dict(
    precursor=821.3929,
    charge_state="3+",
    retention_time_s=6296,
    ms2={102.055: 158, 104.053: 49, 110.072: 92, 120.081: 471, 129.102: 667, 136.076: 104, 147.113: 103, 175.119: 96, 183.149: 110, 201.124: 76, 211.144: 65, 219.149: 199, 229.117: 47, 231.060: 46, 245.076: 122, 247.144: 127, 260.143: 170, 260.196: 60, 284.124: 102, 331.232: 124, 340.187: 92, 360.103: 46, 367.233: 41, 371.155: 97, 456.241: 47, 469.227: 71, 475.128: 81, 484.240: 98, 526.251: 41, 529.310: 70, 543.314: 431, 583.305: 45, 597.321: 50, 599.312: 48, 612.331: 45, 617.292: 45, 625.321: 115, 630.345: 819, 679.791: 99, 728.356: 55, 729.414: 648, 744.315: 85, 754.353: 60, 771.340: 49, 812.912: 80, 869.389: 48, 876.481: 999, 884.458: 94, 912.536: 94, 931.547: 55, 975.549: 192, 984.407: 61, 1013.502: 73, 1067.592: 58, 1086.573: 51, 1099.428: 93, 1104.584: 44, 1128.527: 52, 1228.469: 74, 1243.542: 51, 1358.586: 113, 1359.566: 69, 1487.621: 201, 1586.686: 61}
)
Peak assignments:
147.113  y1 +K
260.196  y2 +L
331.232  y3 +A
543.314  y5 +PD
630.345  y6 +S
729.414  y7 +V
876.481  y8 +F
975.549  y9 +V
1104.584  y10 +E
260.143  b2 +MK
599.312  b5 +PIE
728.356  b6 +E
884.458  b8 +GV
1013.502  b9 +E
1128.527  b10 +D
1243.542  b11 +D
1358.586  b12 +D
679.791  b12++
1487.621  b13 +E
744.315  b13++
1586.686  b14 +V
129.102  y1-H2O
612.331  y6-H2O
1086.573  y10-H2O
183.149  int. PI-CO
201.124  int. VE-CO
211.144  int. PI
219.149  int. VF-CO
229.117  int. VE
231.060  int. DD
245.076  int. ED
247.144  int. VF
284.124  int. PDA
340.187  int. PIE
360.103  int. EDD
371.155  int. SPDA
469.227  int. PIEE
475.128  int. EDDD
526.251  int. PIEEG
625.321  int. PIEEGV
102.055  E immonium
104.053  M immonium
120.081  F immonium
Candidates:
  MKPIEEGVEDDDEVFVSPDALK	99%
Modified residues: none; Molecular formula: C107H168N24O40S; Monoisotopic mass: 2461.1570 Da; Error: -0.1 ppm; Explained intensity: 84%; Organism: Mus musculus

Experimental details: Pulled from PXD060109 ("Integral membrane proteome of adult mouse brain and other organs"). Species sampled: Mus musculus. Experimental condition: genotype: wild type; material: bladder; extract: integral membrane fraction (carbonate-extracted); time: adult. The protein sample was treated with trypsin for digestion.